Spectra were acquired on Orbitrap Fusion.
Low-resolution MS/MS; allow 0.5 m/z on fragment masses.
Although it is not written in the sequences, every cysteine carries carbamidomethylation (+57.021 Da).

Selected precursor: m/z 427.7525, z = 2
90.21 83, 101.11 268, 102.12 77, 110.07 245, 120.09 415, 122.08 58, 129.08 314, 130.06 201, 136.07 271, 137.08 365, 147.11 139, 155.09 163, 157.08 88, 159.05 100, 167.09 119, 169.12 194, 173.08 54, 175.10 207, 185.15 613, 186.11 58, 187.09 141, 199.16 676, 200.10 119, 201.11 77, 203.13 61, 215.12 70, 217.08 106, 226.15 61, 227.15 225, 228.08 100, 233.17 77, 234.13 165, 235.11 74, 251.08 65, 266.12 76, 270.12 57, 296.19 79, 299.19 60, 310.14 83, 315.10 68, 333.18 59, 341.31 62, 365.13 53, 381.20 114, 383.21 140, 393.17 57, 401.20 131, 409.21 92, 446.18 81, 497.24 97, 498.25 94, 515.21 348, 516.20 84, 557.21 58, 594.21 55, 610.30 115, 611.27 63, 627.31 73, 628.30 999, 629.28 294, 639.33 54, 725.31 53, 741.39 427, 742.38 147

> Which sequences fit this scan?
ILLNSER[+10.0083], 98%

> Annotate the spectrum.
y1-H2O at 167.09 | y1 at 185.15 | a2 at 199.16 | b2 at 227.15 | y2-H2O at 296.19 | y3-H2O at 383.21 | y3 at 401.20 | y4-H2O at 497.24 | y4 at 515.21 | y4 13C at 516.20 | y5-H2O at 610.30 | y5 at 628.30 | y5 13C at 629.28 | y6 at 741.39 | y6 13C at 742.38

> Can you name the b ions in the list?
b2.